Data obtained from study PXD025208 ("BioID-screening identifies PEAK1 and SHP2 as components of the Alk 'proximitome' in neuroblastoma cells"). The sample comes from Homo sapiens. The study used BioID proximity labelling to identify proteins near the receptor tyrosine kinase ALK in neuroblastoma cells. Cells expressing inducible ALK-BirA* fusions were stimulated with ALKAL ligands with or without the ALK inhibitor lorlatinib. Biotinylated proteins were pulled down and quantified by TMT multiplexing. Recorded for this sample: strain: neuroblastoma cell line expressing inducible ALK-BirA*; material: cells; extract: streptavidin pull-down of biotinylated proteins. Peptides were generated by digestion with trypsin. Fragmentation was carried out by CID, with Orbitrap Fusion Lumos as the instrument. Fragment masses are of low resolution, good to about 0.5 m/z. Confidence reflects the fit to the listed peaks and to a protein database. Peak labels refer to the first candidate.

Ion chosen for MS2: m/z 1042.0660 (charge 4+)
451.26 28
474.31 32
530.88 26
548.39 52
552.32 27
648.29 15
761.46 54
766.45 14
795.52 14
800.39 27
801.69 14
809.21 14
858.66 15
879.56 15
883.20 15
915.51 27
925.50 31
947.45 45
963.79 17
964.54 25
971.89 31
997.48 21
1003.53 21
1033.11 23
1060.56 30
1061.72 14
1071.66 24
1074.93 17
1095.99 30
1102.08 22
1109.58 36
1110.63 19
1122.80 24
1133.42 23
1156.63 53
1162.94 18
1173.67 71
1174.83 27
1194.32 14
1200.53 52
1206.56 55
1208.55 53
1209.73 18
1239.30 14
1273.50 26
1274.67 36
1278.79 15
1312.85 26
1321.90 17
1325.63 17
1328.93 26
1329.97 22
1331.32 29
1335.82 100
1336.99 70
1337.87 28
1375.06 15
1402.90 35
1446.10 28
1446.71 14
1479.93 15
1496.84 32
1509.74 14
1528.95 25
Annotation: y1+ = 451.26, y2+ = 552.32, y4+ = 800.39, y5+ = 915.51, y7+ = 1109.58, y11+ = 1509.74, y17++ = 1273.50, y20++ = 1402.90, y21++ = 1446.10, y21+++ = 964.54, y22++ = 1496.84, b4+ = 761.46, b5+ = 947.45, b6+ = 1060.56, b7+ = 1173.67, b8+ = 1274.67, b16++ = 1003.53, b18++ = 1328.93, b22++ = 1528.95, b25+++ = 1122.80, b7-NH3+ or b26+++ = 1156.63, y8+ or y16++ = 1208.55, b6+ M+1 = 1061.72, y7+ M+1 = 1110.63, b7+ M+1 = 1174.83
Proposed peptide: (tmtpro)-INTQWLLTSGTTEANAW(diox)K(tmtpro)STLVGHDTFTK(tmtpro)
Assignment confidence: good
Other candidates: none
Chemical formula: C168[13C]21H297N41[15N]6O57 | Monoisotopic mass: 4164.2313 Da | Error: +0.9 ppm | Explained intensity: 44% | Bond coverage: 14 of 28 | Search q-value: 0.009 | Taxon: Streptomyces avidinii | Observed mass: 4164.235 Da